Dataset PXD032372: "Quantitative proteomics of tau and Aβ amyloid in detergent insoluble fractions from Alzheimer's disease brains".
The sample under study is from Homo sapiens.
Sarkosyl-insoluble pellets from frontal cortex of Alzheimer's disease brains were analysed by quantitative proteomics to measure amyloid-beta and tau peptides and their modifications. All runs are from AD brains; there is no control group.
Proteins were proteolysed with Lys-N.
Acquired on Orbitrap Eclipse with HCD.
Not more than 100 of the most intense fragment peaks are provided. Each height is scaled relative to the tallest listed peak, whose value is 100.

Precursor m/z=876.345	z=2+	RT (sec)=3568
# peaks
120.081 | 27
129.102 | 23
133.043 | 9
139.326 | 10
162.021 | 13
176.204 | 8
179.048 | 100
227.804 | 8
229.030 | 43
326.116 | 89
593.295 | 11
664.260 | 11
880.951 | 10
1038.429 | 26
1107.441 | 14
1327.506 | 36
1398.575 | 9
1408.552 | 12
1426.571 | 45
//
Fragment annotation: 179.048 is y1 +C[+57.0215], 326.116 is y2 +F, 593.295 is b5, 1038.429 is b10, 1327.506 is b12 +C[+57.0215]E, 664.260 is b12^2, 1426.571 is b13 +V, 1408.552 is b13-18, 1398.575 is a13, 120.081 is immonium F, 133.043 is immonium C(cam)
Suggested sequence: KTSFEDGSGEC[+57.0215]EVFC[+57.0215]
Chance of being right: 90%
PTMs: carbamidomethylation on C11 and carbamidomethylation on C15; Monoisotopic mass: 1750.6815 Da; Intensity explained: 75%; Backbone bonds with an ion: 5 of 14; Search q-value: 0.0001; Protein: Heat shock 70 kDa protein 4L (HSPA4L, O95757); Location: 407-421; Taxon: Homo sapiens; Order not fixed by the main ion series: K1-E5, D6-E10, C11-E12